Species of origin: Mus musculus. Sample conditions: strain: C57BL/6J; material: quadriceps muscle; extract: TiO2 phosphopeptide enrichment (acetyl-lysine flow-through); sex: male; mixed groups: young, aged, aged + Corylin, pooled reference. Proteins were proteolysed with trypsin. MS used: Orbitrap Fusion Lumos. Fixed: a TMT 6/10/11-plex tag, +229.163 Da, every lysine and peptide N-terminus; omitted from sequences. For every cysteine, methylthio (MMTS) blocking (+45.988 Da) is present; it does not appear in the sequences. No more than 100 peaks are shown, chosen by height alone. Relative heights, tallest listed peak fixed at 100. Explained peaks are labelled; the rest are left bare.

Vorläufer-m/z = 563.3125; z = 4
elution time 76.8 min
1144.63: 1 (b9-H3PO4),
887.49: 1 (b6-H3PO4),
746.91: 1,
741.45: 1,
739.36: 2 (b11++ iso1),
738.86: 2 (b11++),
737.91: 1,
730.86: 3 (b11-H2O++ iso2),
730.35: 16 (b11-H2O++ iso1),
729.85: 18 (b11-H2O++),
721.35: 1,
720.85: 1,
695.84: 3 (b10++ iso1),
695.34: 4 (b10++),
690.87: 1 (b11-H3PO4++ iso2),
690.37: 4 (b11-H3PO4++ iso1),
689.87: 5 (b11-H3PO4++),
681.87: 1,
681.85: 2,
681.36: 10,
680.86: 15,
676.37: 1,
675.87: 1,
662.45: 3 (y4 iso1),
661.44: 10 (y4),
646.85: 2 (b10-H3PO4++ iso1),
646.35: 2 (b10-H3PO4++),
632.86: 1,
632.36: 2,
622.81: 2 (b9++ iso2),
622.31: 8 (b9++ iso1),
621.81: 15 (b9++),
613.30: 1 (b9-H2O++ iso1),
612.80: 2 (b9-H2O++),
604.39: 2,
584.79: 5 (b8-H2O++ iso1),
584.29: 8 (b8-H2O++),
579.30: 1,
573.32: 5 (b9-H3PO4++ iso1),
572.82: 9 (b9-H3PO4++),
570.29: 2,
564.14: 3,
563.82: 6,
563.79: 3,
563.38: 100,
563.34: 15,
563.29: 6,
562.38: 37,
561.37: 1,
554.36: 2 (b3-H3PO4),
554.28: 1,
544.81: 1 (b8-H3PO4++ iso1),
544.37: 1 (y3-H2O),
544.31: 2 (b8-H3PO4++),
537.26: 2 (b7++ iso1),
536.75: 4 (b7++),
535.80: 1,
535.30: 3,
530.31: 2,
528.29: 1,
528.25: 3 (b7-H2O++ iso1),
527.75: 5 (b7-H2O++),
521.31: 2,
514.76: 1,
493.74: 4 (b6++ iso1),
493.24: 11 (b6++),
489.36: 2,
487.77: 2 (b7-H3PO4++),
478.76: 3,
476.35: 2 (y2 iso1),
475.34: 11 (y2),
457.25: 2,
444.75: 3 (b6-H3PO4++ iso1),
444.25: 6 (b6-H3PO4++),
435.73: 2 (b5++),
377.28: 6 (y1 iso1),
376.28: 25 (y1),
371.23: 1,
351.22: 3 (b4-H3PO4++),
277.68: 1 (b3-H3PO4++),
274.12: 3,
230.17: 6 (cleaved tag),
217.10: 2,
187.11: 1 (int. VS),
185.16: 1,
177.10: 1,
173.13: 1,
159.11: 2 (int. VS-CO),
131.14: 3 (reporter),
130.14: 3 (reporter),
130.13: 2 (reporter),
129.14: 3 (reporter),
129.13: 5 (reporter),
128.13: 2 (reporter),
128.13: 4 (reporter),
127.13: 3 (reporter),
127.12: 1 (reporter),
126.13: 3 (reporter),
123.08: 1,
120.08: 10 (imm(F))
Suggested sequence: RVS(ph)FADSLGFSLVSVK
Assignment confidence: very strong, 99%
Other contenders: none
PTMs: phosphorylation on S3 | Theoretical neutral mass: 2249.2227 Da | Mass error: -0.8 ppm | Matched intensity: 53% | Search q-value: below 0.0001 | Source protein: Protein phosphatase 1 regulatory subunit 3A (Ppp1r3a, Q99MR9) | Protein positions: 65-80 | Neutral mass: 2249.221 Da | Order not fixed by the main ion series: R1-A5, L8-G9, V13-S14